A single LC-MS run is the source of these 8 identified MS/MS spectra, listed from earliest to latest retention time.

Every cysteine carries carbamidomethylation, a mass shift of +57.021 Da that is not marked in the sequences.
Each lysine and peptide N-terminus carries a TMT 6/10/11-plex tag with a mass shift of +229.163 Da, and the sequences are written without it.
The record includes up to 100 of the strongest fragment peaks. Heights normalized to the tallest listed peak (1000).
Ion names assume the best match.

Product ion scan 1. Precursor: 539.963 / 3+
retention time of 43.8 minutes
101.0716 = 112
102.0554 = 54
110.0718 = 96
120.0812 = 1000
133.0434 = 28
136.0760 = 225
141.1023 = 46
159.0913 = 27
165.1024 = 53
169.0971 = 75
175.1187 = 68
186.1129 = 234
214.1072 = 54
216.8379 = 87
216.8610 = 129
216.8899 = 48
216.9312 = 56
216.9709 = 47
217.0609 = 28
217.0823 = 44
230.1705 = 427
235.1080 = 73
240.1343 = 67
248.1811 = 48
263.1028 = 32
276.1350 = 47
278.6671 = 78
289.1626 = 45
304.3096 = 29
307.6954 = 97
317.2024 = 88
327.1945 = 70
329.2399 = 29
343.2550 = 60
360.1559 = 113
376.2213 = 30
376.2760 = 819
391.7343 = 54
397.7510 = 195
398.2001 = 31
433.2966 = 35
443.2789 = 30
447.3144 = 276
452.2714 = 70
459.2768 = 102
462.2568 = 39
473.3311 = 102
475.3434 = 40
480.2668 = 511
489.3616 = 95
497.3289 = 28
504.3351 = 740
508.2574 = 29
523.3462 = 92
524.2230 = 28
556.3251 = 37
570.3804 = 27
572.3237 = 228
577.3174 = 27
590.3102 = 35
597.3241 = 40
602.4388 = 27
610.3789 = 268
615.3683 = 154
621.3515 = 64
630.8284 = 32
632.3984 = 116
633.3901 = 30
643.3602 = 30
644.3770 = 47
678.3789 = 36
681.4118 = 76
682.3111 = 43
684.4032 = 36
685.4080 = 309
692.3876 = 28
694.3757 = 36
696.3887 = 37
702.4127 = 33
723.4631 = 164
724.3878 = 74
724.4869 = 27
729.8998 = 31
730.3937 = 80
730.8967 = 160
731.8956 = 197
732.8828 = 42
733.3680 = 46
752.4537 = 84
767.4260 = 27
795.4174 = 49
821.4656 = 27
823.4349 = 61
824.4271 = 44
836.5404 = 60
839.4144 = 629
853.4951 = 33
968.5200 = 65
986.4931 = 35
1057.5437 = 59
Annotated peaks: {"376.2760": "y1", "447.3144": "y2", "504.3351": "y3", "632.3984": "y4", "317.2024": "b1", "480.2668": "b2", "577.3174": "b3", "724.3878": "b4", "839.4144": "b5", "615.3683": "y4-NH3", "462.2568": "b2-H2O", "452.2714": "a2", "696.3887": "a4", "235.1080": "internal-FD-CO", "263.1028": "internal-FD", "276.1350": "internal-FQ", "360.1559": "internal-PFD", "101.0716": "Imm-Q", "120.0812": "Imm-F", "136.0760": "Imm-Y", "230.1705": "whole tag"}
Peptide call: SYPFDFQGAK (high)
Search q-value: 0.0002

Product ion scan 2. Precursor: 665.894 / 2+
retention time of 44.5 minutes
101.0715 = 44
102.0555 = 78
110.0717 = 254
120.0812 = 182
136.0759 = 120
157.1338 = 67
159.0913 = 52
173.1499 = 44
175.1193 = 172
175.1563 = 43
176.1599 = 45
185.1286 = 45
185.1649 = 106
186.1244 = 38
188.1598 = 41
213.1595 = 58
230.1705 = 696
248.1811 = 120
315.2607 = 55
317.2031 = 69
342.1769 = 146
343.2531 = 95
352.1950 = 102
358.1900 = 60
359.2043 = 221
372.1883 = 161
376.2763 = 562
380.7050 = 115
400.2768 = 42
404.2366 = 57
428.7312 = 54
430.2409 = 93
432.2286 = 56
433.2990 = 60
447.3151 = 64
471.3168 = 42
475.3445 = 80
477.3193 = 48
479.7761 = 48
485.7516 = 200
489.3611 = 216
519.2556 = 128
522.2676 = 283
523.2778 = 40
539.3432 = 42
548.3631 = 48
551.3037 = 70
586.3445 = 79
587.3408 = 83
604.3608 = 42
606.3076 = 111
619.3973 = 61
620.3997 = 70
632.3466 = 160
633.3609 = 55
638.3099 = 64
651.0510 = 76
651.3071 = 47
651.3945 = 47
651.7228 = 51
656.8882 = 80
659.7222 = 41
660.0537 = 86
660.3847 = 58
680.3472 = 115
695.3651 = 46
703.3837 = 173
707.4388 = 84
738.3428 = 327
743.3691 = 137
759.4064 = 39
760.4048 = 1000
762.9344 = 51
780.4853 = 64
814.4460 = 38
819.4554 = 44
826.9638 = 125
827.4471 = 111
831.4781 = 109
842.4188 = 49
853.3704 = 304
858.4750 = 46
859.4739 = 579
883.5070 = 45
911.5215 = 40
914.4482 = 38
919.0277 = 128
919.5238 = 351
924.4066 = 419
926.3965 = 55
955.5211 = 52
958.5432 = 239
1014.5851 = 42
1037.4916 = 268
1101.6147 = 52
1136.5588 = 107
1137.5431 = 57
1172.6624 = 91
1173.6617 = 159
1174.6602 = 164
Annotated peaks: {"376.2763": "y1", "489.3611": "y2", "780.4853": "y5", "1014.5851": "y7", "317.2031": "b1", "404.2366": "b2", "551.3037": "b3", "695.3651": "b5", "842.4188": "b6", "955.5211": "b7", "619.3973": "y3-NH3", "656.8882": "prec-H2O(2+)", "120.0812": "Imm-F", "230.1705": "whole tag"}
Peptide call: SSFGSFLK (fairly high)
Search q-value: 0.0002
Probably co-isolated: SDSLAGVVIADSEYPSR, 3+, precursor 665.68. Ions: y1 175.1193, y3 359.2043, b2 432.2286, y4 522.2676, b4 632.3466, y5 651.3071, b5 703.3837, y6 738.3428, b6 760.4048, y7 853.3704, b7 859.4739, y8 924.4066, b8 958.5432, y9 1037.4916, y10 1136.5588

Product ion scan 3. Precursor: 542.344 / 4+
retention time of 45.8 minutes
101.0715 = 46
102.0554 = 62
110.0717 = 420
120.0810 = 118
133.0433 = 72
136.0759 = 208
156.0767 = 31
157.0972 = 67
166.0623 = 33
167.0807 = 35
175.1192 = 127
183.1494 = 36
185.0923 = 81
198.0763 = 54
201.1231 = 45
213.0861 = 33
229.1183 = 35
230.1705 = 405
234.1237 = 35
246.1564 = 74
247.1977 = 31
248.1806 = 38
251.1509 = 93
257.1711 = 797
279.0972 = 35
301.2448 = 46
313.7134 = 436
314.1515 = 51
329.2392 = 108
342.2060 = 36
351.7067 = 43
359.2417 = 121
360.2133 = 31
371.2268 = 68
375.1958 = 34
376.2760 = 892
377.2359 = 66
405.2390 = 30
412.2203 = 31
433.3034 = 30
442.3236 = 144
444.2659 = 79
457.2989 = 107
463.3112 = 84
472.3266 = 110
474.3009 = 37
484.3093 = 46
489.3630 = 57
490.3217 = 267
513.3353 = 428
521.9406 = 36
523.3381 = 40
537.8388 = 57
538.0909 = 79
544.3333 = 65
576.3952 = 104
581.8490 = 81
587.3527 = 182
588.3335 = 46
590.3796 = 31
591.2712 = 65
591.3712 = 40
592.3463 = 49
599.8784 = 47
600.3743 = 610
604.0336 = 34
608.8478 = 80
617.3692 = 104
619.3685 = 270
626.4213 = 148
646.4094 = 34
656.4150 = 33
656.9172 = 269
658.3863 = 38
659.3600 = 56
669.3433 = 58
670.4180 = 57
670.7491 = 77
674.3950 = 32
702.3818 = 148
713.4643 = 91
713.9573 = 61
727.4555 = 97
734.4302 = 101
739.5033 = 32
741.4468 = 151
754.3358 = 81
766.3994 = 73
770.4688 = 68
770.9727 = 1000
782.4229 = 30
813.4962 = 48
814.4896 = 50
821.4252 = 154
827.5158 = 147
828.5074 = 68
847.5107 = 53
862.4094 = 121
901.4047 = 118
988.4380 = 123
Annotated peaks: {"376.2760": "y1", "513.3353": "y2", "257.1711": "y2(2+)", "626.4213": "y3", "313.7134": "y3(2+)", "741.4468": "y4", "371.2268": "y4(2+)", "484.3093": "y6(2+)", "329.2392": "b1", "442.3236": "b2", "727.4555": "b5", "600.3743": "b7(2+)", "656.9172": "b8(2+)", "713.4643": "b9(2+)", "770.9727": "b10(2+)", "827.5158": "b11(2+)", "591.3712": "b7-H2O(2+)", "301.2448": "a1", "537.8388": "prec-H2O(4+)", "538.0909": "prec-NH3(4+)", "201.1231": "internal-DL-CO", "229.1183": "internal-DL", "251.1509": "internal-LH", "544.3333": "internal-ADK", "659.3600": "internal-ADKD", "110.0717": "Imm-H", "230.1705": "whole tag"}
Peptide call: VLVADKDLLDLHK (high)
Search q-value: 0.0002

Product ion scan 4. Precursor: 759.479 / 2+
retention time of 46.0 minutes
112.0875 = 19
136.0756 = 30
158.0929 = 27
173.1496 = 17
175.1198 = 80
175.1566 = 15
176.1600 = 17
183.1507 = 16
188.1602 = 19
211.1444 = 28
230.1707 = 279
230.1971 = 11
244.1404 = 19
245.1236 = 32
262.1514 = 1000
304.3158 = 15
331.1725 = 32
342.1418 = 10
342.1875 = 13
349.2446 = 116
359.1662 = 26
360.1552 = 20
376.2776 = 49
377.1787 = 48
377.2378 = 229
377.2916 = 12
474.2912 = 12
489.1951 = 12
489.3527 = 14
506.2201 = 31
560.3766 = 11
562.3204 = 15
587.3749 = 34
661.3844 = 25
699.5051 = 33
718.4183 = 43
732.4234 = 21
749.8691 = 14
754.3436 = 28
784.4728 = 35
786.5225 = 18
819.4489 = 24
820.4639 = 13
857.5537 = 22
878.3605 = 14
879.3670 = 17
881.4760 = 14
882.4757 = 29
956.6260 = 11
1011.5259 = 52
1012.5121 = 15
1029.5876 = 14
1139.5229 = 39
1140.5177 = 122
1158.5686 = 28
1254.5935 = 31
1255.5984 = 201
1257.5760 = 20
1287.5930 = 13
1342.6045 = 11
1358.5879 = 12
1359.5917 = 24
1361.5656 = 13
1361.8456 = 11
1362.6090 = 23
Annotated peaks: {"376.2776": "y1", "489.3527": "y2", "699.5051": "y4", "786.5225": "y5", "857.5537": "y6", "956.6260": "y7", "562.3204": "b4", "661.3844": "b5", "732.4234": "b6", "819.4489": "b7", "1029.5876": "b9", "230.1707": "whole tag"}
Peptide call: GAGFVASPLLK (fairly high)
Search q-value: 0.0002

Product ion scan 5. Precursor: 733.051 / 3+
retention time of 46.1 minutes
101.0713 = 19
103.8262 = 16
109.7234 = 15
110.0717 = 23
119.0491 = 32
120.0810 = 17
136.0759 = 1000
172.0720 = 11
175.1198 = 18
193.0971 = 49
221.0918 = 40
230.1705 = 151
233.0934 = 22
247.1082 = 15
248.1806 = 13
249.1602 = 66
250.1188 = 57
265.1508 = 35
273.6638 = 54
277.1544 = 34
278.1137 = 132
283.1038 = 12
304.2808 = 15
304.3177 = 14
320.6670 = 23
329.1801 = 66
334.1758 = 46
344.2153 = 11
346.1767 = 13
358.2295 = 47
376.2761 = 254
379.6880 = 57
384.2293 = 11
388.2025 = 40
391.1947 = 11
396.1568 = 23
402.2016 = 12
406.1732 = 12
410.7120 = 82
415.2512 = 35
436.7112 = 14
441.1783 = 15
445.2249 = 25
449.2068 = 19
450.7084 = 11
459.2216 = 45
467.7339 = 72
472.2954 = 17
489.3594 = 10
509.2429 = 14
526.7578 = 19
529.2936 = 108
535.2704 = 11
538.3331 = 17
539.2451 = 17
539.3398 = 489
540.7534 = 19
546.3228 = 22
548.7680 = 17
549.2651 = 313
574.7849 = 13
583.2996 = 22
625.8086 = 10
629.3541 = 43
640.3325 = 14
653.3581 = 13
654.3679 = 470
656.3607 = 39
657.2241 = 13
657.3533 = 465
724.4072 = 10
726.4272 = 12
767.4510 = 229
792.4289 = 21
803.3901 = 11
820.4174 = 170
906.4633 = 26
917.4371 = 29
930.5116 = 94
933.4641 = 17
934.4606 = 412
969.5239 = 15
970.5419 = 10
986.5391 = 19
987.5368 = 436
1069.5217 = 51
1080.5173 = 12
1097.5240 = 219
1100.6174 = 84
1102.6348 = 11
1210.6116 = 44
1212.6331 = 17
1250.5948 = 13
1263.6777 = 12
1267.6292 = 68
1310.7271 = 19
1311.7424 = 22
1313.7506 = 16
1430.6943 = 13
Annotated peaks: {"376.2761": "y1", "539.3398": "y2", "654.3679": "y3", "767.4510": "y4", "384.2293": "y4(2+)", "930.5116": "y5", "987.5368": "y6", "1100.6174": "y7", "1263.6777": "y8", "358.2295": "b2", "415.2512": "b3", "529.2936": "b4", "657.3533": "b5", "820.4174": "b6", "934.4606": "b7", "1097.5240": "b8", "1210.6116": "b9", "1267.6292": "b10", "1430.6943": "b11", "969.5239": "y6-H2O", "640.3325": "b5-NH3", "803.3901": "b6-NH3", "917.4371": "b7-NH3", "1250.5948": "b10-NH3", "629.3541": "a5", "906.4633": "a7", "1069.5217": "a8", "172.0720": "internal-GN", "193.0971": "internal-GY-CO", "221.0918": "internal-GY", "249.1602": "internal-YI-CO", "250.1188": "internal-YN-CO", "277.1544": "internal-YI", "278.1137": "internal-YN", "334.1758": "internal-YIG", "406.1732": "internal-NQY", "441.1783": "internal-YNY", "449.2068": "internal-GYLD", "101.0713": "Imm-Q", "136.0759": "Imm-Y", "230.1705": "whole tag"}
Peptide call: GAGNQYNYIGYLDYK (high)
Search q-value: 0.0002

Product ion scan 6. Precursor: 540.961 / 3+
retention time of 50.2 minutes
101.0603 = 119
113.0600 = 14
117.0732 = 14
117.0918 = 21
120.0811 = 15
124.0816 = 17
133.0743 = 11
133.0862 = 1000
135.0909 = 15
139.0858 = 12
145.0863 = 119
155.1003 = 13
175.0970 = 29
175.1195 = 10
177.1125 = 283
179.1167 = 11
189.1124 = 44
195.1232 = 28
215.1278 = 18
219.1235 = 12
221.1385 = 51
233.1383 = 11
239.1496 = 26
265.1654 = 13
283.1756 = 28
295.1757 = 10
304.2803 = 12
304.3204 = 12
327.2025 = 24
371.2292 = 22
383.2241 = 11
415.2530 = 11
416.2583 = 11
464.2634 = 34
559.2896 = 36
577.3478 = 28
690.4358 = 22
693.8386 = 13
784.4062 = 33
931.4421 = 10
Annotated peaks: {"175.1195": "y1", "464.2634": "y4", "577.3478": "y5", "690.4358": "y6", "559.2896": "b3", "784.4062": "b6", "931.4421": "b7", "120.0811": "Imm-F"}
Peptide call: VDDPAGM(ox)LLAAFR (fairly high)
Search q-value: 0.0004

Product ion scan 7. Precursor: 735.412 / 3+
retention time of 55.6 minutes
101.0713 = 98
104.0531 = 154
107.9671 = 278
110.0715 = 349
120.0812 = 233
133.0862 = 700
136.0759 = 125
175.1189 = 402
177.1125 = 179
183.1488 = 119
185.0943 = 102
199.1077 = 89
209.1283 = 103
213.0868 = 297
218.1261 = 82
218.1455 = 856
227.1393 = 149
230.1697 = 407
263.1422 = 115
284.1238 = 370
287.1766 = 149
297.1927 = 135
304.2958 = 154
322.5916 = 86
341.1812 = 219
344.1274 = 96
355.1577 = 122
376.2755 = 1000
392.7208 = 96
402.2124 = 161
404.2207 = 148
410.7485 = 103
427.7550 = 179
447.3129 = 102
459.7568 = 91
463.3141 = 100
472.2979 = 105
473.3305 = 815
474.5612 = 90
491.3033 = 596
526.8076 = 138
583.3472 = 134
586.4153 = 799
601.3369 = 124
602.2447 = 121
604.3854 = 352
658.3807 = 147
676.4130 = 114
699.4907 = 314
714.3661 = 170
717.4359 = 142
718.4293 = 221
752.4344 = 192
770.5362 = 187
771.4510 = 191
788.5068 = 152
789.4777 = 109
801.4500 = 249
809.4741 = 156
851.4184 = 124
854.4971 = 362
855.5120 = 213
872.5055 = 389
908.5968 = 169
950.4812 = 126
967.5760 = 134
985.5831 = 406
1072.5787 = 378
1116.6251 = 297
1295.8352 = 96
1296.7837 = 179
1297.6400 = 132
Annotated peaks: {"376.2755": "y1", "491.3033": "y2", "604.3854": "y3", "718.4293": "y4", "789.4777": "y5", "1072.5787": "y8", "472.2979": "b2", "658.3807": "b3", "771.4510": "b4", "872.5055": "b5", "985.5831": "b6", "854.4971": "b5-H2O", "967.5760": "b6-H2O", "284.1238": "internal-PDA", "104.0531": "Imm-M", "230.1697": "whole tag"}
Peptide call: LEWLTLM(ox)PDAANLDK (fairly high)
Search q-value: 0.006

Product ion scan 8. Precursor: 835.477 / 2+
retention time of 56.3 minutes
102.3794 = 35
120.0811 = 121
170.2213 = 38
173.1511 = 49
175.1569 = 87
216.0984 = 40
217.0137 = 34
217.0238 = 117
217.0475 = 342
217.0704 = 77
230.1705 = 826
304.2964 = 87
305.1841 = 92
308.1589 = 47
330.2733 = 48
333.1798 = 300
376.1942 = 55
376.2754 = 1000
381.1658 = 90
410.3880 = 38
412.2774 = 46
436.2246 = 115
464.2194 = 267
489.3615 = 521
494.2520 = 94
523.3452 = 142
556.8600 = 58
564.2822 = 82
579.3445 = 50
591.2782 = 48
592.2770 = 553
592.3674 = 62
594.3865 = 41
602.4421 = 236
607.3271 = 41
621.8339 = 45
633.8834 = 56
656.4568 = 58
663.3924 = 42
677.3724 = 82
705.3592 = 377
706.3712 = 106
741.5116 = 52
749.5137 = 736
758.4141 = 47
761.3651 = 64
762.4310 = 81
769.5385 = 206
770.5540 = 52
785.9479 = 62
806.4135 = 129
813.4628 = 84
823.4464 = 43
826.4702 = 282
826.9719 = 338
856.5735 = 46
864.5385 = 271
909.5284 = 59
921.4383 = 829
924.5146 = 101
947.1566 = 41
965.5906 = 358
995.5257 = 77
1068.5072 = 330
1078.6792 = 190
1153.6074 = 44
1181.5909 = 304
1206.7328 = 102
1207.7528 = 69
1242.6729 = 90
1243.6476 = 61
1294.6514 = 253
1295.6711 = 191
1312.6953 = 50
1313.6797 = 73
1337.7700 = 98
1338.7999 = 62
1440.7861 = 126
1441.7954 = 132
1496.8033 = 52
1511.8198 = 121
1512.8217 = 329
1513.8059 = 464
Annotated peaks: {"376.2754": "y1", "489.3615": "y2", "602.4421": "y3", "749.5137": "y4", "921.4383": "b6", "1068.5072": "b7", "1181.5909": "b8", "826.4702": "prec-H2O(2+)", "826.9719": "prec-NH3(2+)", "120.0811": "Imm-F", "230.1705": "whole tag"}
Peptide call: MEALSCFLIK (fairly high)
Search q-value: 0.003

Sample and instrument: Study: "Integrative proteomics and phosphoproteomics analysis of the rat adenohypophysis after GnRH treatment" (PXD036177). The sample was taken from Rattus norvegicus. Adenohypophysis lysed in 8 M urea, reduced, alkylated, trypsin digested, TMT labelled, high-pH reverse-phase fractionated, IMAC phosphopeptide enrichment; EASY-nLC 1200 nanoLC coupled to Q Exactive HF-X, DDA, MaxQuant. Experimental condition: material: adenohypophysis; multiplexed conditions: negative control and GnRH (gonadorelin) treated. Digestion of the proteins employed trypsin. The peptide ions were fragmented by HCD.